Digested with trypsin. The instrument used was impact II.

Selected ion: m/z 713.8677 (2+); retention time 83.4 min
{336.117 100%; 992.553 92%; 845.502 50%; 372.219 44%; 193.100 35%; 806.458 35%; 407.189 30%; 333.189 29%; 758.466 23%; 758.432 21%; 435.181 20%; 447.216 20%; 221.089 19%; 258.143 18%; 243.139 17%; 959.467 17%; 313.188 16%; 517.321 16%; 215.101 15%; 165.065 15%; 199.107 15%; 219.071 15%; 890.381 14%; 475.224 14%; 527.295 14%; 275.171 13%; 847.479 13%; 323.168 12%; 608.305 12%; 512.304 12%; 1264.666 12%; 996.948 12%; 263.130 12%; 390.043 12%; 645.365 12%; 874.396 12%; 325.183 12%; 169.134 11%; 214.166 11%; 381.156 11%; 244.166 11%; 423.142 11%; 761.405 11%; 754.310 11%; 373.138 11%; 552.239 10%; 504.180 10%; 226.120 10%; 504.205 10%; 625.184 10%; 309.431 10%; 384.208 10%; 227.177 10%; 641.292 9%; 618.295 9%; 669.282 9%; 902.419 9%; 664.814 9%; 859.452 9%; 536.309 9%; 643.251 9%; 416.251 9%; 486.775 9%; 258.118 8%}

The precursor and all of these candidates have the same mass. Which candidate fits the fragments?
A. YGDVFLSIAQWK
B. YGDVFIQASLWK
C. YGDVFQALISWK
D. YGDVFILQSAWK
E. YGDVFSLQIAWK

YGDVFSLQIAWK (E). Matched b and y ions stand at 7 for A, 6 for B, 6 for C, 6 for D and 10 for E.

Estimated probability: 99%
Annotation: {"193.100": "a2", "221.089": "b2", "333.189": "y2", "336.117": "b3", "407.189": "a4", "435.181": "b4", "517.321": "y4", "641.292": "a6", "645.365": "y5", "669.282": "b6", "758.466": "y6", "845.502": "y7", "992.553": "y8"}